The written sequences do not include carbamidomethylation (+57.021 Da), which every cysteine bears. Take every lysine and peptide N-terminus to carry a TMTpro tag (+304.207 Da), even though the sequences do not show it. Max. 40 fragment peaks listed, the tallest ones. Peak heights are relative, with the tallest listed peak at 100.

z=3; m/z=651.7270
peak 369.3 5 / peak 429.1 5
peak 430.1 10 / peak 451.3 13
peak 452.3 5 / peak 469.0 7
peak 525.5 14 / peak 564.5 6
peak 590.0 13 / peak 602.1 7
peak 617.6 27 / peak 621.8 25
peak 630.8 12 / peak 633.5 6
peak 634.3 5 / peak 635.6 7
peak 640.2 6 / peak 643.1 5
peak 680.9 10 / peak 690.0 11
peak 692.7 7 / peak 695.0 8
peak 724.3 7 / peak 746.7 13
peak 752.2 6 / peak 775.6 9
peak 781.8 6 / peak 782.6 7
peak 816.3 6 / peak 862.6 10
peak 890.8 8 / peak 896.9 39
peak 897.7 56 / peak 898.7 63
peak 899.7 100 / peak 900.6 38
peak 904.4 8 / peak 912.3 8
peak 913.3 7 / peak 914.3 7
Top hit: KQALESILASER
ID confidence: fairly high, 90%
Monoisotopic mass: 1952.1552 Da
Bonds covered: 7 of 11
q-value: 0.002
From protein: Rab3 GTPase-activating protein non-catalytic subunit (RAB3GAP2, Q9H2M9)
Species: Homo sapiens
Order not fixed by the main ion series: Q2-A3, A9-R12
Ion assignments: 775.6 (y7+), 904.4 (y8+), 369.3 (b1++), 469.0 (b3++), 525.5 (b4++), 590.0 (b5++), 633.5 (b6++), 690.0 (b7++), 746.7 (b8++), 680.9 (b7-H2O++)

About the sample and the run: Sampled organism(s): Homo sapiens. Sample details: material: retina (macular punch inferior to fovea); mixed in multiplex: post-mortem interval 12 h and 18 h, 7 donors; fraction: high pH fraction 32% acetonitrile. Protease: trypsin. The instrument was Orbitrap Eclipse, and the fragmentation method was CID. The fragment scans are low resolution (about ±0.5 m/z).